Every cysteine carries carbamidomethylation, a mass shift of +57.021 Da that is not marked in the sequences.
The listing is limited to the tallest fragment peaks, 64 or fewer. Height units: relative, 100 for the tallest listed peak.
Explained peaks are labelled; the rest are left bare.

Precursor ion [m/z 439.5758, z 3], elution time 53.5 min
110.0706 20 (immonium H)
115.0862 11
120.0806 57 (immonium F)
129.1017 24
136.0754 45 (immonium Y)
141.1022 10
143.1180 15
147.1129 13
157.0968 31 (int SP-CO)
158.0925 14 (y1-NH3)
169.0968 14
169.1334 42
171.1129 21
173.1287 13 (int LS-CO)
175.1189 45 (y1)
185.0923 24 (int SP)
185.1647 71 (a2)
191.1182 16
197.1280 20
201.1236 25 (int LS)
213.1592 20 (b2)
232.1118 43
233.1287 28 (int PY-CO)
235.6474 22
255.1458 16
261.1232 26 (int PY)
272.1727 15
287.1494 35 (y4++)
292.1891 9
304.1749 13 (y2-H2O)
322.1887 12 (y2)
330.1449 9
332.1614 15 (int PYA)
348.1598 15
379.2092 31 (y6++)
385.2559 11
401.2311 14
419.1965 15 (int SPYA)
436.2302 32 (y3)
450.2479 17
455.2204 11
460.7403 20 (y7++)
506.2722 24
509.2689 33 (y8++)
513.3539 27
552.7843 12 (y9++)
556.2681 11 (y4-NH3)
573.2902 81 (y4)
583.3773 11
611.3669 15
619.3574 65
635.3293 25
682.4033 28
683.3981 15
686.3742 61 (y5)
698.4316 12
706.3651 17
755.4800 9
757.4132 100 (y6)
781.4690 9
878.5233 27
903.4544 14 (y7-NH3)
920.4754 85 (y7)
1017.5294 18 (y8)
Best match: VLSPYALHNFR
Est. probability: 99%
Mods: none
Molecular formula: C62H93N17O15
Share of listed intensity explained: 61%
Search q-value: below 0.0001
Organism: Toxoplasma gondii

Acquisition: The sample was sourced from Toxoplasma gondii ME49. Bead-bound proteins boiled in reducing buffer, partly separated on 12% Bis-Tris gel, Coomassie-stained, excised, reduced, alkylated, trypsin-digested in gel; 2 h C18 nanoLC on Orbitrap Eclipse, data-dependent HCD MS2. Sample conditions: strain: ME49; extract: in-gel tryptic digest. The digestion used trypsin. Instrument: Orbitrap Eclipse.